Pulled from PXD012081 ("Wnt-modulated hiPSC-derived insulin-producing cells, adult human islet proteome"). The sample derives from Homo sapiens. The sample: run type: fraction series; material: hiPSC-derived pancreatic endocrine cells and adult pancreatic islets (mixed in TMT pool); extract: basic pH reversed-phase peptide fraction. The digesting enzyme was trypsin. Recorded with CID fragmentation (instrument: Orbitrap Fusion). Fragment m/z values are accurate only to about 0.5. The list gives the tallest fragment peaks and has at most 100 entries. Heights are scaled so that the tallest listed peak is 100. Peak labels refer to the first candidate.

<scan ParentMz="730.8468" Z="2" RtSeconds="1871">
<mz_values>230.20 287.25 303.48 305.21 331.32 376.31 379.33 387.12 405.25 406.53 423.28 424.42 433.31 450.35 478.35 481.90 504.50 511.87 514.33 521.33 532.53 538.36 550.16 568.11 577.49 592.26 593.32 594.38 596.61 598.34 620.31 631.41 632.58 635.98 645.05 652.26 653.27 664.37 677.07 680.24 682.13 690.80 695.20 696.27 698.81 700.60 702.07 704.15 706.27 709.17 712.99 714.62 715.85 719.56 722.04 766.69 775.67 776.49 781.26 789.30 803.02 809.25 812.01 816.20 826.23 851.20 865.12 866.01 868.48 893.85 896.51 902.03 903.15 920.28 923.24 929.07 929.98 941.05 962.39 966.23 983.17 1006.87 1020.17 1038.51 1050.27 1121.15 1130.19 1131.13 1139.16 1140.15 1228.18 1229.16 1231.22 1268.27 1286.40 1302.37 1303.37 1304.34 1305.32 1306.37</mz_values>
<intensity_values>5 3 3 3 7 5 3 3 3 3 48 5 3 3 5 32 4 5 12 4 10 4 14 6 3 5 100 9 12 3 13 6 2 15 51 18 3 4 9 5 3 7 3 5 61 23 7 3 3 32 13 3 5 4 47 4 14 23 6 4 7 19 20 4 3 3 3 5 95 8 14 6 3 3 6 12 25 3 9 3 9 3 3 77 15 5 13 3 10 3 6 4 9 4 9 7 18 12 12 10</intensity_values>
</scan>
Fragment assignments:
423.28,y3 +TFR
538.36,y4 +D
652.26,y5 +N
781.26,y6 +E
868.48,y7 +S
331.32,b1 +(tmt)-T
478.35,b2 +F
593.32,b3 +D
809.25,b5 +SE
1038.51,b7 +ND
305.21,y2-NH3
405.25,y3-H2O
521.33,y4-NH3
450.35,a2
722.04,parent-H2O^2
424.42,y3 iso1
594.38,b3 iso1
653.27,y5 iso1
Peptide: (tmt)-TFDSENDTFR
Est. probability: 99%
Next best: nothing close
Elemental formula: C60[13C]4H94N15[15N]O23
Calculated monoisotopic mass: 1459.6782 Da
Matched intensity: 38%
Bond coverage: 7 of 9
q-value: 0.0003
Protein: ER lumen protein-retaining receptor 3 (KDELR3, O43731)
Position in protein: 85-94
Observed mass: 1459.679 Da
Residues whose order the peaks leave open: T8-R10